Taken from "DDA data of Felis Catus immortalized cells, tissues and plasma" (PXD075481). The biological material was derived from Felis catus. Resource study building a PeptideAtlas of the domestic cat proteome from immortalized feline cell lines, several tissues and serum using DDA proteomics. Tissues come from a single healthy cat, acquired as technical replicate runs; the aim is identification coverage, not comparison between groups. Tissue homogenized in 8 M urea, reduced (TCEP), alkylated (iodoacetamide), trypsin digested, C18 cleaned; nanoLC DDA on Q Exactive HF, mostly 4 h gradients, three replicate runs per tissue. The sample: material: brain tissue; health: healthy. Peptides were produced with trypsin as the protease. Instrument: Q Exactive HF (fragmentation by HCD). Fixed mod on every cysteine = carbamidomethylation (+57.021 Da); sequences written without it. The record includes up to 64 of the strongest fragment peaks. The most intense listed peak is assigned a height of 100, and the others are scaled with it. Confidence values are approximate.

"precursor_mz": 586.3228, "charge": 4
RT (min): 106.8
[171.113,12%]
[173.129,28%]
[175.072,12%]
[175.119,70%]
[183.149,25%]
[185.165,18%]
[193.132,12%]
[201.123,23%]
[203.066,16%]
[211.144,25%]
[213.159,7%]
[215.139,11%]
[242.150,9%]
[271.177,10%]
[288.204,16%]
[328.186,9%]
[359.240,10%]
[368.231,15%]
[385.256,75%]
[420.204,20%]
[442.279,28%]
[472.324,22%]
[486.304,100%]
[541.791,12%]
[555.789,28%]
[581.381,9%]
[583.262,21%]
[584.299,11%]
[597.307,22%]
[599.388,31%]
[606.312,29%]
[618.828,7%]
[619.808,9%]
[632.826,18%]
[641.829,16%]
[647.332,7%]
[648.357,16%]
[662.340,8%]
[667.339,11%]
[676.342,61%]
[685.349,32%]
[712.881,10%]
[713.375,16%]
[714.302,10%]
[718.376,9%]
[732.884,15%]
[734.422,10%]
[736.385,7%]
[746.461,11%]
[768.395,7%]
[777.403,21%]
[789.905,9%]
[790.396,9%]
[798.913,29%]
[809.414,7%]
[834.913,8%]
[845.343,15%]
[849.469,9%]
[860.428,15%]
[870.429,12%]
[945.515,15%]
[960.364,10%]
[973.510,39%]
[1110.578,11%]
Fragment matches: 175.119: y_1 | 288.204: y_2 | 385.256: y_3 | 193.132: y_3^2+ | 486.304: y_4 | 599.388: y_5 | 746.461: y_6 | 171.113: b_2 | 242.150: b_3 | 860.428: b_8 | 973.510: b_9 | 1110.578: b_10 | 555.789: b_10^2+ | 606.312: b_11^2+ | 641.829: b_12^2+ | 685.349: b_13^2+ | 798.913: b_15^2+ | 271.177: y_2-NH3 | 368.231: y_3-NH3 | 581.381: y_5-H2O | 597.307: b_11-H2O^2+ | 632.826: b_12-H2O^2+ | 676.342: b_13-H2O^2+ | 732.884: b_14-H2O^2+ | 789.905: b_15-H2O^2+ | 790.396: b_15-NH3^2+ | 945.515: a_9 | 173.129: SI-CO internal | 183.149: PL-CO internal | 201.123: SI internal | 211.144: PL internal | 215.139: LT internal
Assignment: LGAAERDFIHTASINFLTPLR
Match probability: 99%
Modified residues: none | Calculated monoisotopic mass: 2341.2543 Da | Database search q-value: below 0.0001 | Source protein: BAR domain-containing protein (SH3GLB2, A0ABI8AJJ3) | Protein's organism: Felis catus